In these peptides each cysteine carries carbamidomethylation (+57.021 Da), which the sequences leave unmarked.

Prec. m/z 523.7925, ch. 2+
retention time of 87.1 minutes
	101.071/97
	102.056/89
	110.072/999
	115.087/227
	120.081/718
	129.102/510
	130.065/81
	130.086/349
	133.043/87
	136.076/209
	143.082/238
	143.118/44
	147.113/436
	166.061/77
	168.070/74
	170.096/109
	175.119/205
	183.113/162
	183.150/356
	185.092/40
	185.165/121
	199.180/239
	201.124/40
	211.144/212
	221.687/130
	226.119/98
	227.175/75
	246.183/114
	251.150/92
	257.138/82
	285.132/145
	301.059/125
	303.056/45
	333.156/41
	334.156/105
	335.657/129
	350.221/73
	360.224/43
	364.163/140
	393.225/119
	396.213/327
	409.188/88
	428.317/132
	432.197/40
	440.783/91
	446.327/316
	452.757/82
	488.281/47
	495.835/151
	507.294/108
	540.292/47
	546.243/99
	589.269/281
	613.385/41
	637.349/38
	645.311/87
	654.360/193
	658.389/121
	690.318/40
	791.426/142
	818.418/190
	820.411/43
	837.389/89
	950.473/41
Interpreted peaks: imm H (110.072), a1 (115.087), imm F (120.081), y1-H2O (129.102), y1-NH3 (130.086), b1 (143.082), y1 (147.113), y2 (246.183), LH internal (251.150), HF-CO internal (257.138), HF internal (285.132), y3 (360.224), b3 (393.225), y6++ (396.213), FFN internal (409.188), y7++ (452.757), y4 (507.294), b4 (540.292), HFFN internal (546.243), y5 (654.360), y6 (791.426)
Peptide call: [Carbamyl]-VLHFFNVK
ID confidence: near certain, 99%
Modifications: carbamylation on the N-terminus
Formula: C51H75N13O11
Calculated monoisotopic mass: 1045.5709 Da
Precursor mass error: -0.4 ppm
Matched intensity: 51%
Cleavages seen: 7 of 7
Source protein: Protein transport protein Sec24D (SEC24D, O94855)
Position in protein: 493-500
Protein's organism: Homo sapiens

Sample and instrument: Taxon: Homo sapiens. Conditions of this sample: material: liver tissue; method: LC-MS/MS, Q Exactive HF. enzyme=trypsin. The spectra were recorded with HCD fragmentation.